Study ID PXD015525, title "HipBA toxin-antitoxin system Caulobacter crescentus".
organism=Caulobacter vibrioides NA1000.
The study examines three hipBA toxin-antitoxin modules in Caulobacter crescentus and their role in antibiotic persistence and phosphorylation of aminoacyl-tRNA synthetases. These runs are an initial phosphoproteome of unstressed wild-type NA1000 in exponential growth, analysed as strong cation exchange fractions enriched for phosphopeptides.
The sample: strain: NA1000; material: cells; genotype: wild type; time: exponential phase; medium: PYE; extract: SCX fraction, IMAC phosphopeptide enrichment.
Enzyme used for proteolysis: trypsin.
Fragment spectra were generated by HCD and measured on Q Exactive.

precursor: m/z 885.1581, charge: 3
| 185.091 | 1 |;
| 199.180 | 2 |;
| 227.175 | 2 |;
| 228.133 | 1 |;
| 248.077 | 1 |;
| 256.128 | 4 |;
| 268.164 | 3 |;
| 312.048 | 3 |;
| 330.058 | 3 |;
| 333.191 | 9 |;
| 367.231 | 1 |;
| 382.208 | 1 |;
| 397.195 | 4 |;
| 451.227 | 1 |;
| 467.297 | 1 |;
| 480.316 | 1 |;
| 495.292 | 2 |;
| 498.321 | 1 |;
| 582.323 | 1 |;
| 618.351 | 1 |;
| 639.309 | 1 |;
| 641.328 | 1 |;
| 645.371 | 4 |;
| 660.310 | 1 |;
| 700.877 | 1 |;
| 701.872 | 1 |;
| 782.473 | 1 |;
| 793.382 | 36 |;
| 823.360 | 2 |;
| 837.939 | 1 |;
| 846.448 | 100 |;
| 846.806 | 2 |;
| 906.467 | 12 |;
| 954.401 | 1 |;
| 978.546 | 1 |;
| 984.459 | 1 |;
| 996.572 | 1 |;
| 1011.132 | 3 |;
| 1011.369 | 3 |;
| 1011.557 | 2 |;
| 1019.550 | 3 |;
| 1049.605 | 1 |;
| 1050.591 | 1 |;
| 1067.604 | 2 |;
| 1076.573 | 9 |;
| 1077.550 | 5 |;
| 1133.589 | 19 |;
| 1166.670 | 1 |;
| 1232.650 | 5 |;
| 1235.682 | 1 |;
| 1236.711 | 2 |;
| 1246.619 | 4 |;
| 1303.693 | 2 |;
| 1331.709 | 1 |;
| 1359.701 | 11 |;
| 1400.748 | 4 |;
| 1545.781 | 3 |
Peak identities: 793.38: y7; 1133.59: y11; 906.47: y8; 1076.57: y10; 1232.65: y12; 256.13: int. SPA; 1400.75: y14; 397.20: y7^2; 268.16: int. PAV; 1019.55: y9; 199.18: a2; 227.18: b2; 495.29: int. PAVGGI; 1067.60: b11; 1303.69: y13; 382.21: int. PAVGG; 1235.68: b13-H2O; 782.47: b8; 978.55: b10-H2O; 1049.61: b11-H2O; 639.31: y5; 1166.67: b12; 996.57: b10; 228.13: int. AVG; 480.32: b5-H2O; 498.32: b5; 1050.59: b11-NH3; 700.88: y14^2
Plausible peptides: {"IIATVGQVDVAVSPAVGGIIPGYETAR": "high"}
Formula: C119H197N31O37
Mass error: +1.4 ppm
Backbone bonds with an ion: 15 of 26
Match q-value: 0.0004
From protein: Orotate phosphoribosyltransferase (pyrE, B8H621)
Taxon: Caulobacter vibrioides